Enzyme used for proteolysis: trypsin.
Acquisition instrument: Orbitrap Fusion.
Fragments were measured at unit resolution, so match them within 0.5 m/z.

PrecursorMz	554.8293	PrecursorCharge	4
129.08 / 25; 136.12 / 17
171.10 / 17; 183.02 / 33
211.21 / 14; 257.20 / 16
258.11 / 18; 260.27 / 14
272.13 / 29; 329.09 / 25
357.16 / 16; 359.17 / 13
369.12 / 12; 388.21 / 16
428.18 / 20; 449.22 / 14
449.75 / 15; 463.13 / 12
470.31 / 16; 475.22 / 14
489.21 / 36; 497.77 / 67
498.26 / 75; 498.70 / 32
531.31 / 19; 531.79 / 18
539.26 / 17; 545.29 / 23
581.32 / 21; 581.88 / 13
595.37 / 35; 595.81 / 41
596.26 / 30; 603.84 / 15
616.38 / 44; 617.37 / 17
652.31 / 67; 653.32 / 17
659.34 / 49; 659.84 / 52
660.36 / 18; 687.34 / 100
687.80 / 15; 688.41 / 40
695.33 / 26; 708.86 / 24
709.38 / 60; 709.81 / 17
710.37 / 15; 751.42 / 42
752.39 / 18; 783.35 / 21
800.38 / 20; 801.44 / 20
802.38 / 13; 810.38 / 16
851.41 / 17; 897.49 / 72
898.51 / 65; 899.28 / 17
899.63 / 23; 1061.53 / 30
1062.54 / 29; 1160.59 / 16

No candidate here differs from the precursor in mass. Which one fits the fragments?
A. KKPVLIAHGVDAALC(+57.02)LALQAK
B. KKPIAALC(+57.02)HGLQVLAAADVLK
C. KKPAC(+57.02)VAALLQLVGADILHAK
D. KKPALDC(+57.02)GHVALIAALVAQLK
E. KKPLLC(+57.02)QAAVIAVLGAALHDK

Answer: B
Matched b and y ions: 3 for A, 17 for B, 4 for C, 8 for D and 8 for E.

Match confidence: 0.99
Marked peaks:
260.27,y2 +LK
359.17,y3 +V
545.29,y5 +AD
616.38,y6 +A
687.34,y7 +A
800.38,y8 +L
257.20,b2 +KK
539.26,b10++
595.81,b11++ +L
659.84,b12++ +Q
709.38,b13++ +V
581.88,b17+++
129.08,y1-H2O or b2++
617.37,y6 M+1